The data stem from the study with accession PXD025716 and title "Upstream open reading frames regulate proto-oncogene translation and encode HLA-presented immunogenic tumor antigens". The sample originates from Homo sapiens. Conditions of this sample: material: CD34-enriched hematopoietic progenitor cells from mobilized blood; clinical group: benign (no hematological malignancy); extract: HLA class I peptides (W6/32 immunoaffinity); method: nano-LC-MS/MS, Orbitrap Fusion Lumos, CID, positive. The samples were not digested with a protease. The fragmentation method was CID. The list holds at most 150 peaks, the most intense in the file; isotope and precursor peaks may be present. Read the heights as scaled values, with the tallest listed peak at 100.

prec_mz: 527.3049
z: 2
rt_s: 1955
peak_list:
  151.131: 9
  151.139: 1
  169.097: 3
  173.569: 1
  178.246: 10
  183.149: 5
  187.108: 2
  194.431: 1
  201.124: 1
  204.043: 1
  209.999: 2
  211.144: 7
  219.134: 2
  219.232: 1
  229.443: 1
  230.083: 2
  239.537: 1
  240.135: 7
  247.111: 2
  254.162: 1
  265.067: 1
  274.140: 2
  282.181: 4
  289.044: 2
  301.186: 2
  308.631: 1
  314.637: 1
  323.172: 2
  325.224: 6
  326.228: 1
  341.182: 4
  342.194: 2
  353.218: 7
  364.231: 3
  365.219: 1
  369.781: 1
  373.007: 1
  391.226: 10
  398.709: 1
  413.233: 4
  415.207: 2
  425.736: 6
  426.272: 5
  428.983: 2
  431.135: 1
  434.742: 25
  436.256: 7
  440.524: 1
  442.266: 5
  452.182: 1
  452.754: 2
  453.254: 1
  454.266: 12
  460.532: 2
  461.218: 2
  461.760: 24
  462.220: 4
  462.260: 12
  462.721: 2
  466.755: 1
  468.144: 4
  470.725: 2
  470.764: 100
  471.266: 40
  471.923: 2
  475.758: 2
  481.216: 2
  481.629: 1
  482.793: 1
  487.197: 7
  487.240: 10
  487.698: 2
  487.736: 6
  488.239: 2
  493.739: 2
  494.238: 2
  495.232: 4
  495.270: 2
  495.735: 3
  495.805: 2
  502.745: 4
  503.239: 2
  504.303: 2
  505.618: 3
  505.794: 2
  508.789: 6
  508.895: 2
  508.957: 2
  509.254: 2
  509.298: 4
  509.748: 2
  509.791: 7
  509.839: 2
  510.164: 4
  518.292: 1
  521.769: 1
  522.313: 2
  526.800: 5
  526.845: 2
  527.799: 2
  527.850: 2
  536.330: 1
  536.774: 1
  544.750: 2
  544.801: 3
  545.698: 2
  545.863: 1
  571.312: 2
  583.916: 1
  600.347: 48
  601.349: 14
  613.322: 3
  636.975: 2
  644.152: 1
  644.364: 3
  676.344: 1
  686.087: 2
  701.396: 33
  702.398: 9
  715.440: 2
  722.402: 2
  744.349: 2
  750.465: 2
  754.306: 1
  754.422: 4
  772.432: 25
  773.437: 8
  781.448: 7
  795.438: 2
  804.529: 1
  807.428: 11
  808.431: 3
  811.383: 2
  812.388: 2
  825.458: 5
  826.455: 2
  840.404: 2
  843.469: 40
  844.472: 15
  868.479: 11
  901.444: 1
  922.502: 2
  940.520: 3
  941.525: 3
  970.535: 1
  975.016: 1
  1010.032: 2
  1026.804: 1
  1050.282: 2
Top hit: LPAATPRQSL, 0.99
Mods: none; Calculated monoisotopic mass: 1052.5978 Da; Precursor mass error: -2.5 ppm; Share of listed intensity explained: 60%; Backbone bonds with an ion: 7 of 9; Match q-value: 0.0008; Protein's organism: Homo sapiens
Peak assignments:
- 219.134: y2+
- 600.347: y5+
- 701.396: y6+
- 772.432: y7+
- 843.469: y8+
- 940.520: y9+
- 470.764: y9++
- 211.144: b2+
- 282.181: b3+
- 353.218: b4+
- 454.266: b5+
- 461.760: b9++
- 201.124: y2-H2O+
- 342.194: y6-H2O++
- 754.422: y7-H2O+
- 825.458: y8-H2O+
- 413.233: y8-H2O++
- 436.256: b5-H2O+
- 452.754: b9-H2O++
- 183.149: a2+
- 325.224: a4+
- 426.272: a5+
- 169.097: int PA
- 240.135: int PAA
- 254.162: int PR
- 341.182: int PAAT
- 326.228: a4+ M+1
- 453.254: b9-H2O++ M+1
- 462.260: b9++ M+1
- 471.266: y9++ M+1
- 601.349: y5+ M+1
- 702.398: y6+ M+1
- 773.437: y7+ M+1
- 826.455: y8-H2O+ M+1
- 844.472: y8+ M+1
- 941.525: y9+ M+1